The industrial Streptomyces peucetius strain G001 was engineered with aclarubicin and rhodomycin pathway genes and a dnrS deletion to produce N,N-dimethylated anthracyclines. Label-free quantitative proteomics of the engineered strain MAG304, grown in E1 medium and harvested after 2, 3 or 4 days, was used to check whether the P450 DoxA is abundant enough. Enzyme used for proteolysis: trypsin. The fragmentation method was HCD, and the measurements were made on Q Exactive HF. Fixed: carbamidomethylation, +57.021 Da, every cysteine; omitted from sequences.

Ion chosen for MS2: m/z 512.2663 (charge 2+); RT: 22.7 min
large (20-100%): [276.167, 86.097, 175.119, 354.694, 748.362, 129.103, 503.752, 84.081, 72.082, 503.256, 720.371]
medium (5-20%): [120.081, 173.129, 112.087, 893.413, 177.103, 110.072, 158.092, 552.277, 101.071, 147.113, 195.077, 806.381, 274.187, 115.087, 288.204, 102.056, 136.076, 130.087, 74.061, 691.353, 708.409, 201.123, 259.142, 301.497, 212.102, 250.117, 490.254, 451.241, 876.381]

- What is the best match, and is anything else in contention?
  #1 LSDRFETR: 0.99

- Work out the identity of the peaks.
  y1 (175.119); y2 (276.167); y4 (552.277); y5 2+ (354.694); b2 (201.123); b6 (748.362); y1-NH3 (158.092); y2-NH3 (259.142); y5-NH3 (691.353); y6-NH3 (806.381); y7-NH3 (893.413); a2 (173.129); a6 (720.371); parent-H2O 2+ (503.256); parent-NH3 2+ (503.752); imm. T (74.061); imm. L/I (86.097); imm. E (102.056); imm. R-NH3 (112.087); imm. F (120.081)

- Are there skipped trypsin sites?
  Cleavage was missed after R4, for a total of 1.

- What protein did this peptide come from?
  ParB/RepB/Spo0J family partition protein (OGH68_18600, A0ABY6I8H0), residues 308 to 315.

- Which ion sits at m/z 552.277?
  The ion observed at m/z 552.277 is y4. It represents the last 4 residues (FETR), charge 1+.